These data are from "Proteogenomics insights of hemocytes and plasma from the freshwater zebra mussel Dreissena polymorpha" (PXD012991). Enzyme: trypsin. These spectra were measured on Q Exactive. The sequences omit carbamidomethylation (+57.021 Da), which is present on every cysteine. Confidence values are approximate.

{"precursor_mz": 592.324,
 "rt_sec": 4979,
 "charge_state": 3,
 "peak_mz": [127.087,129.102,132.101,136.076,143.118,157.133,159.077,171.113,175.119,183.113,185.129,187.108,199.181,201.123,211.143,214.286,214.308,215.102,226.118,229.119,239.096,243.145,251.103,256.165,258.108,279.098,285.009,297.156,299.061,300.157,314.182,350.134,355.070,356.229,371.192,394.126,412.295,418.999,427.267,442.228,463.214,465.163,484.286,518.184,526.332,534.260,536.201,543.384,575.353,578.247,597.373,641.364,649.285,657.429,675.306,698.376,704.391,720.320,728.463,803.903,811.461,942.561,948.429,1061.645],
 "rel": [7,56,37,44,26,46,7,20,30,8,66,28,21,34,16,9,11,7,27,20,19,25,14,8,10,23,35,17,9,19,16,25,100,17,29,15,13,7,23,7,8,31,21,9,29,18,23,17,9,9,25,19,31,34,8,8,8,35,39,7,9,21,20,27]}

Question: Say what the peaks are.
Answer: 132.10: y(1), 136.08: Imm-Y, 157.13: a(2), 185.13: b(2), 256.17: b(3), 258.11: internal-AAD, 300.16: internal-DAL, 314.18: internal-ANK, 350.13: internal-ADY, 356.23: internal-NKI, 371.19: b(4), 394.13: internal-DYD, 412.30: internal-KIGI, 427.27: internal-ANKI, 465.16: internal-ADYD, 534.26: b(5), 543.38: y(5), 649.29: b(6), 657.43: y(6), 720.32: b(7), 728.46: y(7), 942.56: y(9), 948.43: b(9)

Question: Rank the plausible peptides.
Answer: LAADYDALDVANKIGII
Confidence: 99%
Alternatives: none

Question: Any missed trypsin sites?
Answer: missed=1; after K13.